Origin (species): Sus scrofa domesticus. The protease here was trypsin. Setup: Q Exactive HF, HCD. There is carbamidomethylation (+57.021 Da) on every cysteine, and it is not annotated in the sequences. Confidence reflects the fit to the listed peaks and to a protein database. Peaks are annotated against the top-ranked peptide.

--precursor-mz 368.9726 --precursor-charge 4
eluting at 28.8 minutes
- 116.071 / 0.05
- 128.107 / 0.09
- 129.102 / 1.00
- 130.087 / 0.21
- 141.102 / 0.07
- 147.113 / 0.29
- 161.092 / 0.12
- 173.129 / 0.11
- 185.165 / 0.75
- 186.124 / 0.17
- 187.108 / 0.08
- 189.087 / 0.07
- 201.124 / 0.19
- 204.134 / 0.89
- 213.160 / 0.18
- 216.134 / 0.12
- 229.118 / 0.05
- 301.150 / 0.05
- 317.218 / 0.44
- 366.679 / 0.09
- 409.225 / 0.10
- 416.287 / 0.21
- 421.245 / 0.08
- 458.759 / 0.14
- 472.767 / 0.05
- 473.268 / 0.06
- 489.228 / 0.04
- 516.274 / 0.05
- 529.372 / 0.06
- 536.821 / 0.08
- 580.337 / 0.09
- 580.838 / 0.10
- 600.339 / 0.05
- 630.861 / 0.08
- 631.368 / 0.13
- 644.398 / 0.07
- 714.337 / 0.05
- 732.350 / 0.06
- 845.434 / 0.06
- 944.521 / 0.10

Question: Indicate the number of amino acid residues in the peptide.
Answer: Residue count: 14.

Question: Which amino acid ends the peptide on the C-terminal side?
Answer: Residue: lysine (K).

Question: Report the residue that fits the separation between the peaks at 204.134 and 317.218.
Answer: gap=113.084; residue=leucine or isoleucine (L/I); residue mass=113.084

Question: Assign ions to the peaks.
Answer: [(147.113, "y(1)+"), (204.134, "y(2)+"), (317.218, "y(3)+"), (416.287, "y(4)+"), (529.372, "y(5)+"), (644.398, "y(6)+"), (536.821, "y(10)++"), (580.337, "y(11)++"), (630.861, "y(12)++"), (213.160, "b(2)+"), (129.102, "y(1)-H2O+"), (130.087, "y(1)-NH3+"), (186.124, "y(2)-H2O+"), (187.108, "y(2)-NH3+"), (185.165, "a(2)+"), (161.092, "internal TS-CO"), (173.129, "internal VT-CO"), (189.087, "internal TS"), (201.124, "internal VT"), (216.134, "internal SK"), (229.118, "internal DI"), (301.150, "internal KGD"), (580.838, "y(11)++ isotope")]

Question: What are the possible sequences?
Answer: LVTSKGDKDIVIGK (99%)

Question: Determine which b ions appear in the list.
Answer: b2.